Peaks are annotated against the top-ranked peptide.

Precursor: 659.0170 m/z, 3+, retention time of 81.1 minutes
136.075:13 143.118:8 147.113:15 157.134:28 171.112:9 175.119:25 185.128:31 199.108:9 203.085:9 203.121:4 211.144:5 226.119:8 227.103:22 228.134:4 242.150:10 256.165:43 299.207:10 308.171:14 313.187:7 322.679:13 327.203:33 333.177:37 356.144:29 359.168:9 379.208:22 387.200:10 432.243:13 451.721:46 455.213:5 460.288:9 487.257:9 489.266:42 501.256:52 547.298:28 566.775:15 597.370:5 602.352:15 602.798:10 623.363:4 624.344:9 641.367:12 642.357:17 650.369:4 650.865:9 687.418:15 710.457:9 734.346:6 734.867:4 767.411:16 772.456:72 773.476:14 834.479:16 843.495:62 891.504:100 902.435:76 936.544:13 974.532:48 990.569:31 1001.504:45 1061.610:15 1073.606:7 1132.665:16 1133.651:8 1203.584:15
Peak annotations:
m/z 143.118: a2+
m/z 147.113: y1+
m/z 157.134: int. AL-CO
m/z 171.112: b2+
m/z 185.128: int. AL
m/z 199.108: int. PE-CO
m/z 203.085: int. MA
m/z 227.103: int. PE
m/z 228.134: int. GLG
m/z 242.150: int. ALG
m/z 308.171: b3+
m/z 322.679: b7++
m/z 327.203: int. GLGV
m/z 333.177: y3+
m/z 356.144: int. PEE
m/z 379.208: b4+
m/z 387.200: b8++
m/z 432.243: y4+
m/z 451.721: b9++
m/z 455.213: int. PEEV
m/z 489.266: y5+
m/z 501.256: b10++
m/z 547.298: b6+
m/z 566.775: b11++
m/z 602.352: y6+
m/z 641.367: y7-H2O+
m/z 772.456: y8+
m/z 843.495: y9+
m/z 902.435: b9+
m/z 974.532: y10+
m/z 1001.504: b10+
m/z 1073.606: y11+
m/z 1203.584: b12+
Rank 1: GLHAPAPEEVMALGLGVGEK - firm, 99%
Modified residues: none | Molecular formula: C87H143N23O27S | Organism: Paracoccus denitrificans | Precursor neutral mass: 1974.029 Da | Order not shown by the fragments: G1-L2, P5-A6, L13-G14, G18-E19

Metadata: The sample was taken from Paracoccus denitrificans SD1. Sample details: material: cells. Cleavage enzyme: trypsin. Fragmentation by HCD; spectra measured on Orbitrap Exploris 480.